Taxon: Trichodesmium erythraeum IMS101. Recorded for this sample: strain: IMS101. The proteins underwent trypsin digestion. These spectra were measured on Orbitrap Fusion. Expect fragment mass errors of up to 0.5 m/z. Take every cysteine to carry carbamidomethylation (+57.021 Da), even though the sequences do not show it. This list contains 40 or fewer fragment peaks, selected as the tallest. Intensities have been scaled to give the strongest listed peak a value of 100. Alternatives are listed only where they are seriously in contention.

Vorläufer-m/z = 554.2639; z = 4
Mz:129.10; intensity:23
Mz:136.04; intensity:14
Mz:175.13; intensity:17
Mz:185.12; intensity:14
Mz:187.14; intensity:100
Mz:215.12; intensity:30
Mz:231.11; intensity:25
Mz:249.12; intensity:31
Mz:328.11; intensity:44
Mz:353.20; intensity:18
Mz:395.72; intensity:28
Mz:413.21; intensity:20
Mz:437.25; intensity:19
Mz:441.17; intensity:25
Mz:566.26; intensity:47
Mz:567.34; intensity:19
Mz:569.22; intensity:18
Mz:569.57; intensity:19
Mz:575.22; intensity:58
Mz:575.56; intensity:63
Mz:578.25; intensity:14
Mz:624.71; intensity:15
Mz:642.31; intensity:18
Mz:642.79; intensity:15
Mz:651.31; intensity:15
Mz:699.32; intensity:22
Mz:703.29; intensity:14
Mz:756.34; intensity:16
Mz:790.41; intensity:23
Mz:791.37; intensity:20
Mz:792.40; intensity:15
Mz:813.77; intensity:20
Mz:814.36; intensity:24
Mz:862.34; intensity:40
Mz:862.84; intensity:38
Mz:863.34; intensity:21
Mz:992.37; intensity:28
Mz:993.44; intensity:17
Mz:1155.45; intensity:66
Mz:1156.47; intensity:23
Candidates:
- TLEFPDDLKYSDSHEYVR | high, 99%
Modifications: none
Chemical formula: C99H144N24O34
Mass error: -0.5 ppm
Intensity explained: 58%
Backbone bonds with an ion: 10 of 17
Protein match: Glycine cleavage system H protein (gcvH, Q10UY0)
Stretches of unproven order: T1-L2, E3-F4, D6-L8, S11-D12, S13-H14, Y16-V17
Labelled peaks: 175.13 -> y1, 437.25 -> y3, 566.26 -> y4, 790.41 -> y6, 395.72 -> y6++, 992.37 -> y8, 1155.45 -> y9, 578.25 -> y9++, 642.31 -> y10++, 814.36 -> y13++, 862.34 -> y14++, 575.56 -> y14+++, 215.12 -> b2, 187.14 -> a2, 569.22 -> y9-H2O++ or y14-H2O+++, 703.29 -> y5 or b6, 756.34 -> y12++ or b13++, 136.04 -> imm. Y, 567.34 -> y4 isotope, 993.44 -> y8 isotope, 1156.47 -> y9 isotope